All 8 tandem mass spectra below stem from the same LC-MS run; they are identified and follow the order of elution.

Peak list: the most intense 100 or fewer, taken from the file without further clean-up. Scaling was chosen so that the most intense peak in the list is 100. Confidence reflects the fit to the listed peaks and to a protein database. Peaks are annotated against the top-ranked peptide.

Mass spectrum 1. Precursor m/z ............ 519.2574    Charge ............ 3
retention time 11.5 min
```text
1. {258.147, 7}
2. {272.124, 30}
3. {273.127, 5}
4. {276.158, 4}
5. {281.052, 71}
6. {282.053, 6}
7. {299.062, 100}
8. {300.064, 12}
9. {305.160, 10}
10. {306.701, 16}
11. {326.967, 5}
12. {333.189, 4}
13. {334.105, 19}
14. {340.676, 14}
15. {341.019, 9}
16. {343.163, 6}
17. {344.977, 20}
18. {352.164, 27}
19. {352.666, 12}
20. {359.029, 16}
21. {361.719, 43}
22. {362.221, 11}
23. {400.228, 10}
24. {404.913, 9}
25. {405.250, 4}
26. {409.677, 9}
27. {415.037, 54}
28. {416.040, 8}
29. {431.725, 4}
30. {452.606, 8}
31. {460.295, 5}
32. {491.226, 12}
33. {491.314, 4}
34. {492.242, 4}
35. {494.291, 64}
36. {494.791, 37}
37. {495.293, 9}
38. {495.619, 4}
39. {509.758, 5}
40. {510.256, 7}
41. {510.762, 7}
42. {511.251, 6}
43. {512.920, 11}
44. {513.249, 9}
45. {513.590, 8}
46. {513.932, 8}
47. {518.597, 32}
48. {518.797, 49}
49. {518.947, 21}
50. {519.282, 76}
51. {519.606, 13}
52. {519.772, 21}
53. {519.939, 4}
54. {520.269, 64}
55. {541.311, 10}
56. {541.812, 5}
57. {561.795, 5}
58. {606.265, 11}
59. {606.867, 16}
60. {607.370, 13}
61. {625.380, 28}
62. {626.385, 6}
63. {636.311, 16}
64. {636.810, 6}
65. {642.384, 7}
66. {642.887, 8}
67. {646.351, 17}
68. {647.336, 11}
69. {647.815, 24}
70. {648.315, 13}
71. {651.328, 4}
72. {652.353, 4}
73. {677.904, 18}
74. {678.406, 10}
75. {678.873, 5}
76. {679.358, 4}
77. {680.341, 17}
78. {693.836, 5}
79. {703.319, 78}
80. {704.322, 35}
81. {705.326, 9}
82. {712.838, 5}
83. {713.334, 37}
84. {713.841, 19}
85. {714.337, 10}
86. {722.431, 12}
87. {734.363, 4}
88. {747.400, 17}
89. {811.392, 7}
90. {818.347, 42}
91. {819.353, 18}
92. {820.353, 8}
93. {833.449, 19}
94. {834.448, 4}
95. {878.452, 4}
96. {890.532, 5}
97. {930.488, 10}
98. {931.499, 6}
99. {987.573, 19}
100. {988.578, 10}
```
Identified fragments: y4-17^2 (258.147), y11^2 (636.311), y11^2 13C (636.810), y5 (647.336), y6 (734.363), y8 (930.488), y8 13C (931.499)
Peptide call: GINPDEPVSDEQKK
Match confidence: 90%
Backbone bonds with an ion: 4 of 13
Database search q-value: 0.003
Probable second peptide in the scan: AEAAPKPPAPPKPQR (3+, m/z 518.96): b3 (272.124), b4 (343.163), y3 (400.228), y5 (625.380), y6 (722.431), b9 (833.449), y9 (987.573)

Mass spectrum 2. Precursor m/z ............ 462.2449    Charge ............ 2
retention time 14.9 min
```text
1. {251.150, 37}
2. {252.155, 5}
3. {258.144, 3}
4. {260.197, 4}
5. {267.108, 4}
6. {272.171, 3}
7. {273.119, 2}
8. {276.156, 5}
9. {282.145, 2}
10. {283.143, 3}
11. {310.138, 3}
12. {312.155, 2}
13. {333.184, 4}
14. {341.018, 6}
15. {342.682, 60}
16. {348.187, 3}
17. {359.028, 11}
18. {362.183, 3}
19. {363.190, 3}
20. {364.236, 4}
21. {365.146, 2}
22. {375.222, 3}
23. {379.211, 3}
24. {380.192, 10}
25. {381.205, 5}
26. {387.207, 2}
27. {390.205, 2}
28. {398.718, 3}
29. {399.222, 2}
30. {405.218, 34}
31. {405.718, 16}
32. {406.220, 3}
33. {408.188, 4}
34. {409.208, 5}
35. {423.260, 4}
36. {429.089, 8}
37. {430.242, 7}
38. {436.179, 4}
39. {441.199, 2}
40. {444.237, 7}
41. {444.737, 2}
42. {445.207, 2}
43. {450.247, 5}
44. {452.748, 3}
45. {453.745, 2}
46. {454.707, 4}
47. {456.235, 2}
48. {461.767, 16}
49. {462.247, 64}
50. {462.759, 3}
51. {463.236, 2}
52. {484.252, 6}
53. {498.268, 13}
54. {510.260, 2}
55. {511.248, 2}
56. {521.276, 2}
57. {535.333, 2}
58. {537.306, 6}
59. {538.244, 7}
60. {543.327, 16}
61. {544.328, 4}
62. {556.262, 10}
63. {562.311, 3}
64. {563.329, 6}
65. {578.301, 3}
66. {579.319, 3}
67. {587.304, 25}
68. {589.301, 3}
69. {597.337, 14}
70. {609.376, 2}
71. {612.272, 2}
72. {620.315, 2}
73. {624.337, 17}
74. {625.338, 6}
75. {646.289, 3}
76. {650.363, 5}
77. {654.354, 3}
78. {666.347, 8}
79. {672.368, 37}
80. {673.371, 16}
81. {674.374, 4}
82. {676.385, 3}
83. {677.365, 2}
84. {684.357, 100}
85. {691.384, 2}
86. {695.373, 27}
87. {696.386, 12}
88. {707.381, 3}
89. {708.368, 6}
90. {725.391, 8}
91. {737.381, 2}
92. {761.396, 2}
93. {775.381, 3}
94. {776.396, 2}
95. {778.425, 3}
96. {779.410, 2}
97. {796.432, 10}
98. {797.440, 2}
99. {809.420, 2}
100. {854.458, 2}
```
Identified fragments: y2 (260.197), b3-18 (282.145), y6^2 (348.187), y3 (423.260), parent^2 (462.247), y4 (537.306), y5 (624.337), y5 13C (625.338), b6-18 (646.289), y6-18 (677.365), y6 (695.373)
Peptide call: EVASNYLK
Match confidence: 90%
Backbone bonds with an ion: 5 of 7
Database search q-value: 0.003

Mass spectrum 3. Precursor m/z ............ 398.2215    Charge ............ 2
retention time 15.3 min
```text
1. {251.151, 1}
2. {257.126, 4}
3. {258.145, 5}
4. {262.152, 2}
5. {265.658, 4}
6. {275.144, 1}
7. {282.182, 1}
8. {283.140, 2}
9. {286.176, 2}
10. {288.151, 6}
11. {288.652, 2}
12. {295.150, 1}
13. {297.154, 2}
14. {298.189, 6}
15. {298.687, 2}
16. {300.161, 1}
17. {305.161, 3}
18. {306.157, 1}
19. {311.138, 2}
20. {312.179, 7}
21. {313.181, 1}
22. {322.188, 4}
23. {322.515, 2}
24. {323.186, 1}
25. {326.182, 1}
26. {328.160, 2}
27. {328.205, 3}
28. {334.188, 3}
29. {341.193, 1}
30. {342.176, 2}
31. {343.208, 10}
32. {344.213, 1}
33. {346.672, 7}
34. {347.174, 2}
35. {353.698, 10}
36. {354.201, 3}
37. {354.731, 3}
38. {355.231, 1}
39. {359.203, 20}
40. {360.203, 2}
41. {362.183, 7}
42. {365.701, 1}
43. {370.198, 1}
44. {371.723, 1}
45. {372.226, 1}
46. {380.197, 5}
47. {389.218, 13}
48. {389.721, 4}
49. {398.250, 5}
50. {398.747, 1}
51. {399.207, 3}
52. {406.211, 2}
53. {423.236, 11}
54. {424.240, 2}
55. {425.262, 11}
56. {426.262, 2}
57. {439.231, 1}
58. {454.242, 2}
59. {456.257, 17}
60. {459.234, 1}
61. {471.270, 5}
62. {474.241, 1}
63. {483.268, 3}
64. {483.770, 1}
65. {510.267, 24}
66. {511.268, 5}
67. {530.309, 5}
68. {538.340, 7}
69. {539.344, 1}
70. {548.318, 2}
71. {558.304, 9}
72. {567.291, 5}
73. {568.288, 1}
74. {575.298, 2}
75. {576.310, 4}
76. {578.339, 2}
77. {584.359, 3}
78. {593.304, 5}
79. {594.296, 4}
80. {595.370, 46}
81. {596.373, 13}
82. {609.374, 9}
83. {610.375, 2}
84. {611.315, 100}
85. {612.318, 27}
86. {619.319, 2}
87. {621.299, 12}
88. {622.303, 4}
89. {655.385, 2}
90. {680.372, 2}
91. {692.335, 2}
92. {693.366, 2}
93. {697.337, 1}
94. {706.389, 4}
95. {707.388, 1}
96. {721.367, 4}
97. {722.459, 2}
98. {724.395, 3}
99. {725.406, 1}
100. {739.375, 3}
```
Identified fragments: b3 (286.176), y5-18^2 (297.154), y2-17 (305.161), y5^2 (306.157), y2 (322.188), y6-18^2 (353.698), y6-18^2 13C (354.201), parent-18^2 (389.218), parent-18^2 13C (389.721), y3-17 (406.211), y3 (423.236), y3 13C (424.240), y4 (510.267), y4 13C (511.268), y5-18 (593.304), y5-17 (594.296), y5 (611.315), y5 13C (612.318), y6-18 (706.389), y6-18 13C (707.388), y6 (724.395)
Peptide call: ALTSTFR
Match confidence: 98%
Backbone bonds with an ion: 5 of 6
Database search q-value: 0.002

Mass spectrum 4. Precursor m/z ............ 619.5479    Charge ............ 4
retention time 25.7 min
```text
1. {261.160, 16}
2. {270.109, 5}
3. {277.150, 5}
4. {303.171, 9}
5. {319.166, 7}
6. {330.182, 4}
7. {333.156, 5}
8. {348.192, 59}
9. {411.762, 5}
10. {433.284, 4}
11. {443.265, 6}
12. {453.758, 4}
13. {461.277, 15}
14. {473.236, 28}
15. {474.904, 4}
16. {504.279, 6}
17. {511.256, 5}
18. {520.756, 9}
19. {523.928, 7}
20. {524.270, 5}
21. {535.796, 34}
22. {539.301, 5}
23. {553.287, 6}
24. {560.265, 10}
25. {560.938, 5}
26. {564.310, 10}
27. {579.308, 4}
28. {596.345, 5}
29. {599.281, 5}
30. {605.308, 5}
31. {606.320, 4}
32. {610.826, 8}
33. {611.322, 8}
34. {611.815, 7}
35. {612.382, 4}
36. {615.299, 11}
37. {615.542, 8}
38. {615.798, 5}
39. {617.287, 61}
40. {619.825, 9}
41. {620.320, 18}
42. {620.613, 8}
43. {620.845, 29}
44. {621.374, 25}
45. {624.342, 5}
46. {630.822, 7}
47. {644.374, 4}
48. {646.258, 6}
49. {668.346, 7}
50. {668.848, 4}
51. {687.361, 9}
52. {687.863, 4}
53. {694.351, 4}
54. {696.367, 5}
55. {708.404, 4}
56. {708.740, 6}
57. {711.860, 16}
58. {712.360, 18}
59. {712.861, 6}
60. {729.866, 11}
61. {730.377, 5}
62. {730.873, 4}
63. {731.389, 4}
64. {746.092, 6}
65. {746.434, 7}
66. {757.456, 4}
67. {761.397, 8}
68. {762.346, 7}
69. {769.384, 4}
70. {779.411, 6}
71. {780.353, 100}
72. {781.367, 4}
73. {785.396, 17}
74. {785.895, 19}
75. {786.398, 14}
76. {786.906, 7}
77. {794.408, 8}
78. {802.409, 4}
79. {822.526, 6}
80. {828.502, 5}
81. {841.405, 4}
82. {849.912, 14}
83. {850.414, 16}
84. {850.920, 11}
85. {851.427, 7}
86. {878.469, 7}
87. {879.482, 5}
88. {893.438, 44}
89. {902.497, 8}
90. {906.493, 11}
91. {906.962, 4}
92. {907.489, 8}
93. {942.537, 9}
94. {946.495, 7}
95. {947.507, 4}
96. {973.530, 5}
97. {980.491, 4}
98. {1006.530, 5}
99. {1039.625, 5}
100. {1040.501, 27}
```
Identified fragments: y5^2 (277.150), y13^3 (474.904), y14^3 (523.928), y10^2 (539.301), y5 (553.287), parent-17^4 (615.299), b5-18 (646.258), y12^2 (668.346), y12^2 13C (668.848), y13^2 (711.860), y13^2 13C (712.360), y13^2 13C2 (712.861), y14^2 (785.396), y14^2 13C (785.895), y14^2 13C2 (786.398), y14^2 13C3 (786.906), y15-17^2 (841.405), y15^2 (849.912), y15^2 13C (850.414), y15^2 13C2 (850.920), y15^2 13C3 (851.427)
Peptide call: QMEQFLEFSEETRGPLPHGSR
Match confidence: 90%
Backbone bonds with an ion: 6 of 20
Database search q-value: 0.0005
Probable second peptide in the scan: LAINAIQLGQAK (2+, m/z 620.37): y6 (644.374), y7 (757.456), y8 (828.502), y9 (942.537)

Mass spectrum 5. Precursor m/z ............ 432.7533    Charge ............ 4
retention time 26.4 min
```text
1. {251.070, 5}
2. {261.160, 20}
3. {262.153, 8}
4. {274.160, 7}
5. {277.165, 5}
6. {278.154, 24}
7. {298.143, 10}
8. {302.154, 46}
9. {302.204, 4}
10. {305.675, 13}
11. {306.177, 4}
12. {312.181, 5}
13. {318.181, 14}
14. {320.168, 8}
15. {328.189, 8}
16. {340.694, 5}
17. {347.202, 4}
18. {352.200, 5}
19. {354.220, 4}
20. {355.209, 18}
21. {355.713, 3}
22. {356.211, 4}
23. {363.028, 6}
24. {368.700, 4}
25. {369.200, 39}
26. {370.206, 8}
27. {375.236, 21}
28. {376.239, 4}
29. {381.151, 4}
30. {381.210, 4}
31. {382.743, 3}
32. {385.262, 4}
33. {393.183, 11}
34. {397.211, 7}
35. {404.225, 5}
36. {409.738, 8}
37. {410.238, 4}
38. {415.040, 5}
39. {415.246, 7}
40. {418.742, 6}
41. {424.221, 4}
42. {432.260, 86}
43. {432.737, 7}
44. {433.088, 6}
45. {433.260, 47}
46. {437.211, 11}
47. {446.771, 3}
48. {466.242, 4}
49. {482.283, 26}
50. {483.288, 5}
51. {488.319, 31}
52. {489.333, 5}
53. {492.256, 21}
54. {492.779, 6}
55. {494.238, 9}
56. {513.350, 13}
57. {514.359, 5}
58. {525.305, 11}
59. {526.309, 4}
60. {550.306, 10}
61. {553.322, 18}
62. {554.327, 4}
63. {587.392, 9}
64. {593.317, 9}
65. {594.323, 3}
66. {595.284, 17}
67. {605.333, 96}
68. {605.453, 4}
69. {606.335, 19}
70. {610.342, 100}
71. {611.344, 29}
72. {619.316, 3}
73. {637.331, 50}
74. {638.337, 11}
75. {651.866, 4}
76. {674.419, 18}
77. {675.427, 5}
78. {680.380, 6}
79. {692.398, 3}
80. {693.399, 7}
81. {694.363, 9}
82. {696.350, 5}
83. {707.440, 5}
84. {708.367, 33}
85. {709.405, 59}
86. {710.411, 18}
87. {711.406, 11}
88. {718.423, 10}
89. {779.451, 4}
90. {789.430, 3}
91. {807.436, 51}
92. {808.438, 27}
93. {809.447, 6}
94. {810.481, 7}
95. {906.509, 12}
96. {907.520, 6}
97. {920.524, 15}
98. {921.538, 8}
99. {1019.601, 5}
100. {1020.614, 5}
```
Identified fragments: y5^2 (277.165), y6^2 (305.675), y6^2 13C (306.177), y2 (312.181), int DIV (328.189), int TLH (352.200), y7^2 (355.209), y7^2 13C (355.713), y3 (369.200), y3 13C (370.206), int HAGD (381.151), b8^2 (404.225), y4 (482.283), y4 13C (483.288), y5 (553.322), y5 13C (554.327), y6-17 (593.317), y6-17 13C (594.323), y6 (610.342), y6 13C (611.344), b7 (692.398), y7 (709.405), y7 13C (710.411), b8-18 (789.430), b8 (807.436), b8 13C (808.438), b8 13C2 (809.447), b9 (920.524), b10 (1019.601)
Peptide call: LVTLHAGDIVVGALGHR
Match confidence: 99%
Backbone bonds with an ion: 9 of 16
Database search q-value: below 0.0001

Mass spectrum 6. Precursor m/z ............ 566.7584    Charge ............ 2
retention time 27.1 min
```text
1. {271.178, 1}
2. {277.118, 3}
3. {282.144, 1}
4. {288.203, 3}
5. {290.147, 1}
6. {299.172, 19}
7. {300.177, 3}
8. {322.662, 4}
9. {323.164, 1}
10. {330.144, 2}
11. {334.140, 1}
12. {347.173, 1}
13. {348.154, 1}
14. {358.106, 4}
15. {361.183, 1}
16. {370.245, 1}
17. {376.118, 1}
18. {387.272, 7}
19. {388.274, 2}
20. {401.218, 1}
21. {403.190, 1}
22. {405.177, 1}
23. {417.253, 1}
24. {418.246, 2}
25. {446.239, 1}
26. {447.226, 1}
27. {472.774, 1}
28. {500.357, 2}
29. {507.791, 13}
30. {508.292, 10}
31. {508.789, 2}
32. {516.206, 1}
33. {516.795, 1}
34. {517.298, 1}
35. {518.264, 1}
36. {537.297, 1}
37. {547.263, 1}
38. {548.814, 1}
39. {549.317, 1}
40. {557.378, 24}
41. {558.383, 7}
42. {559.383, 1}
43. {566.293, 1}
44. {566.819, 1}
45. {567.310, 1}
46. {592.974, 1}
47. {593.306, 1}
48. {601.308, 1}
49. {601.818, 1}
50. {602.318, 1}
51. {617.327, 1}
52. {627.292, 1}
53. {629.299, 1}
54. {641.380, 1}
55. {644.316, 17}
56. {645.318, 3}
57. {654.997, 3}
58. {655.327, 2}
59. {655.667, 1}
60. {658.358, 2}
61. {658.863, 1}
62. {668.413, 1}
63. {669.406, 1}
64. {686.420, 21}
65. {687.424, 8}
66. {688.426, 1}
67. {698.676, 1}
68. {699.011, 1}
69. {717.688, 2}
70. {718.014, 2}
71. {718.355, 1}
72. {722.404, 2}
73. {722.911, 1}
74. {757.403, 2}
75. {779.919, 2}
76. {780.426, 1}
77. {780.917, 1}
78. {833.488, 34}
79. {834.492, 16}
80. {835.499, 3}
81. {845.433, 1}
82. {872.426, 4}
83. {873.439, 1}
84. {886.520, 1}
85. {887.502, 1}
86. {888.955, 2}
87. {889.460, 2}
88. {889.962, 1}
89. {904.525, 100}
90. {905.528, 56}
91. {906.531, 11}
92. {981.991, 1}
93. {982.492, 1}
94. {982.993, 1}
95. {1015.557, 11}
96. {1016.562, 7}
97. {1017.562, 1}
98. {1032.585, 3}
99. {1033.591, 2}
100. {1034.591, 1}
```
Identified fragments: y2 (290.147), y5^2 (322.662), y5^2 13C (323.164), b3-18 (358.106), y3 (361.183), b3 (376.118), y4 (547.263), y5-17 (627.292), y5 (644.316), y5 13C (645.318), y6 (757.403), y7 (872.426)
Peptide call: EMDLPWADR
Match confidence: 90%
Backbone bonds with an ion: 6 of 8
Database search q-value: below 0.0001
Probable second peptide in the scan: VQAFEGIVIR (2+, m/z 566.33): y2 (288.203), b3 (299.172), y3 (387.272), b4 (446.239), y4 (500.357), y5 (557.378), y6 (686.420), y7 (833.488), y8 (904.525), y9 (1032.585)

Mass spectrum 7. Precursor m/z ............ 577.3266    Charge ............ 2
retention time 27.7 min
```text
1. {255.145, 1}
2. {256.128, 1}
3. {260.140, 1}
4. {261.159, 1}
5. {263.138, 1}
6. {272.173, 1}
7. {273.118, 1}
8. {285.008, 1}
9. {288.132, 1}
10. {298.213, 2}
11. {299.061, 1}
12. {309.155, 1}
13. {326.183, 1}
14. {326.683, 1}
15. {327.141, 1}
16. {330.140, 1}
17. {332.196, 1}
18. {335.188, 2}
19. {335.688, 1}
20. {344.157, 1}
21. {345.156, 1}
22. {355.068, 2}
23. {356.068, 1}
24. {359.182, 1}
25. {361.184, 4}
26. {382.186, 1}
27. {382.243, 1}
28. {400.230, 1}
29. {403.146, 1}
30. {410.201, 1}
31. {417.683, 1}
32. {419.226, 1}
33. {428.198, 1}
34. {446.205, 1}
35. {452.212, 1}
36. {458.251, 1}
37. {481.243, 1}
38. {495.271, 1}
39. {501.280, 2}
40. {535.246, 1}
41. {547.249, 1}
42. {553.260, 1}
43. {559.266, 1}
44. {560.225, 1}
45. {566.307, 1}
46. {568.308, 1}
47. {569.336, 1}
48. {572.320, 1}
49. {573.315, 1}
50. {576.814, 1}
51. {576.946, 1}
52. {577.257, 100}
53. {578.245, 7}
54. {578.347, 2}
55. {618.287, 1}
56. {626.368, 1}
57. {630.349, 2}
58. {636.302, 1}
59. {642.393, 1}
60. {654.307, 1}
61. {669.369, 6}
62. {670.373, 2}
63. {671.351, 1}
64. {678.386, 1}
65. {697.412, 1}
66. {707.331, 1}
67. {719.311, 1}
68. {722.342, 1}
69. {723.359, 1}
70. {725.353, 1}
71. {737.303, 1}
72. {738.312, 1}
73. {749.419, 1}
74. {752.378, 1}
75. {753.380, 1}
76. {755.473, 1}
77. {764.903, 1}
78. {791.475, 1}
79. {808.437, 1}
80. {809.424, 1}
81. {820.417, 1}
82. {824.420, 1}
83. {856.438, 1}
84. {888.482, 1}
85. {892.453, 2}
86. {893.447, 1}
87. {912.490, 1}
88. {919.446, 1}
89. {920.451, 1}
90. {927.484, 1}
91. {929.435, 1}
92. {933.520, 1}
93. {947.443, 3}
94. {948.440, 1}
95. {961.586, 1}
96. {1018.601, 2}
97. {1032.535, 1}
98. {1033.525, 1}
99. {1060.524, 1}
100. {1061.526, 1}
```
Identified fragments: b3 (298.213), y7 (630.349), b7 (678.386), b8 (749.419), y9 (856.438), b10-18 (933.520)
Peptide call: VVVPEPGATTAL
Match confidence: 90%
Backbone bonds with an ion: 4 of 11
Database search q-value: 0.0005

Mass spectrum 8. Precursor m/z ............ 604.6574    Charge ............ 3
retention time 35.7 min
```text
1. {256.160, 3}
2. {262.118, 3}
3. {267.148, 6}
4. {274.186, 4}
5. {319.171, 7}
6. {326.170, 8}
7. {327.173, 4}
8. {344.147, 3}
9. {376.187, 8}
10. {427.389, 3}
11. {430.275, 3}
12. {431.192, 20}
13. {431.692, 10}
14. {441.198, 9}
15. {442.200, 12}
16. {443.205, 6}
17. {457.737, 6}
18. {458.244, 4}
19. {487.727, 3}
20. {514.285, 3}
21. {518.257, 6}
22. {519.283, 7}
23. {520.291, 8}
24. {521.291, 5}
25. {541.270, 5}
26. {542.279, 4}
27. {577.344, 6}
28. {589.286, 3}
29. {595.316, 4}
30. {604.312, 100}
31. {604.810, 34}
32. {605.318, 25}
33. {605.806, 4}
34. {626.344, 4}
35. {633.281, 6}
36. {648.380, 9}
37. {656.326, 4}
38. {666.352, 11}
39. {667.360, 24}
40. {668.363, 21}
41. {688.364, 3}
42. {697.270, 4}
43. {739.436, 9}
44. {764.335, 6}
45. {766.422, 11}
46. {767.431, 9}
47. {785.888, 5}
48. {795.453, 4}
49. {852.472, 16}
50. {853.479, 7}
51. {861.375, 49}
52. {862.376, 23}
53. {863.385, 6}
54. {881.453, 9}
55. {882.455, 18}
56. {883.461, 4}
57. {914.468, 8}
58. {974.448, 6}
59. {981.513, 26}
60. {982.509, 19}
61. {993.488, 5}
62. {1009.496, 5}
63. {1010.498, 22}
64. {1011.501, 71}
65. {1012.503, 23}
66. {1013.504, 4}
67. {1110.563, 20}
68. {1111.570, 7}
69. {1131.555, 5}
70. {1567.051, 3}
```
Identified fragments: int DVE (344.147), y7^2 (431.192), y7^2 13C (431.692), y8^2 (487.727), y4 (518.257), y5 (633.281), b8 (739.436), y6 (764.335), y7 (861.375), y7 13C (862.376), y7 13C2 (863.385), y8 (974.448)
Peptide call: VLALADVGVLPMDDVER
Match confidence: 90%
Backbone bonds with an ion: 6 of 16
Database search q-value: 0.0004

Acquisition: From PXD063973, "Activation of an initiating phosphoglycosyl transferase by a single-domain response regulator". This sample is of Myxococcus xanthus DK 1622 origin. Sample conditions: strain: DK1622 background; material: cells. The sample was digested using trypsin. Run on Orbitrap Exploris 480, fragmented with HCD.